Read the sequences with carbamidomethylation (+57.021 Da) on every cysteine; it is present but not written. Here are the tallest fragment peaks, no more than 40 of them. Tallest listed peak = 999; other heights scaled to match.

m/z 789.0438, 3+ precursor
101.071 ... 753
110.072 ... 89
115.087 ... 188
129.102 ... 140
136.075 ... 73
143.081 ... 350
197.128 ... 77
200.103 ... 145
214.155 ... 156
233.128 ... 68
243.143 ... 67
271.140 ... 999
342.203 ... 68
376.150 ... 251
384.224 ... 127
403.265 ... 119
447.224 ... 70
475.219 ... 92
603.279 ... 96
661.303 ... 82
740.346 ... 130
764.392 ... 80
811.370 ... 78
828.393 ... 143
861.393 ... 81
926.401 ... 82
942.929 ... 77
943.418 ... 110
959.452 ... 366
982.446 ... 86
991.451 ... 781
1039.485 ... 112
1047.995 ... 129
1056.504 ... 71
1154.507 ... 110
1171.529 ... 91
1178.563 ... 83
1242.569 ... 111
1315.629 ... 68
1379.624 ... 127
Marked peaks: 403.265 y3+; 828.393 y6+; 943.418 y7+; 1056.504 y8+; 1171.529 y9+; 1242.569 y10+; 1379.624 y11+; 861.393 y14++; 942.929 y15++; 991.451 y16++; 1047.995 y17++; 143.081 b2+; 271.140 b3+; 384.224 b4+; 129.102 y1-H2O+; 764.392 y6-CH4SO+; 811.370 y6-NH3+; 1039.485 y8-NH3+; 1154.507 y9-NH3+; 1178.563 y10-CH4SO+; 1315.629 y11-CH4SO+; 959.452 y16-CH4SO++; 982.446 y16-H2O++; 115.087 a2+; 243.143 a3+; 200.103 internal AQ; 376.150 internal PYD; 475.219 internal PYDV; 603.279 internal PYDVQ; 101.071 imm(Q); 110.072 imm(H); 136.075 imm(Y)
First choice: AAQLPYDVQHADIDYM[Oxidation]DQKK
How sure: high
Monoisotopic mass: 2364.1056 Da
Precursor error: +1.7 ppm
Taxon: Mus musculus
Precursor neutral mass: 2364.110 Da

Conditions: The analysed material came from Mus musculus. Conditions of this sample: genotype: wild type; material: intestine; extract: integral membrane fraction (carbonate-extracted); time: adult. For digestion, trypsin was used.